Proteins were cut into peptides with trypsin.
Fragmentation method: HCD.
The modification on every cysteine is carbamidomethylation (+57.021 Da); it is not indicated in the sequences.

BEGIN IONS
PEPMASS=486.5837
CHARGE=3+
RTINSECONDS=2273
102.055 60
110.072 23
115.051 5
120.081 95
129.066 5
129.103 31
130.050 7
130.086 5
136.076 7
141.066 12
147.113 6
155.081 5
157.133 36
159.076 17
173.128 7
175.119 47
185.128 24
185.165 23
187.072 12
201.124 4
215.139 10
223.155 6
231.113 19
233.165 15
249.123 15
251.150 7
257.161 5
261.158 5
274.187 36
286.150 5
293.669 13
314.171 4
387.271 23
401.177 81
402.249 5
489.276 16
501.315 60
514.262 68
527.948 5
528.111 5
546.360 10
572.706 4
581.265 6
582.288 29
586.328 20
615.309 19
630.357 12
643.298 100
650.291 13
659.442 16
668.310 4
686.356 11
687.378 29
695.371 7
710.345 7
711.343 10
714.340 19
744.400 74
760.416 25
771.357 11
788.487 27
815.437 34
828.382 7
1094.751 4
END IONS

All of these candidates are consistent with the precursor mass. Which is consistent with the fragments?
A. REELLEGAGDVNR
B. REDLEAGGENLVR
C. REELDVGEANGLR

Answer: B
Counting the matched b and y ions gives 2 for A, 15 for B and 4 for C.

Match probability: 99%
What each peak is:
- 175.119: y1
- 274.187: y2
- 387.271: y3
- 501.315: y4
- 630.357: y5
- 687.378: y6
- 744.400: y7
- 815.437: y8
- 286.150: b2
- 401.177: b3
- 514.262: b4
- 643.298: b5
- 714.340: b6
- 771.357: b7
- 828.382: b8
- 257.161: y2-NH3
- 249.123: b4-NH3++
- 615.309: a5
- 115.051: internal GG
- 129.066: internal AG
- 159.076: internal GE-CO
- 187.072: internal GE
- 314.171: internal LEA
- 102.055: imm E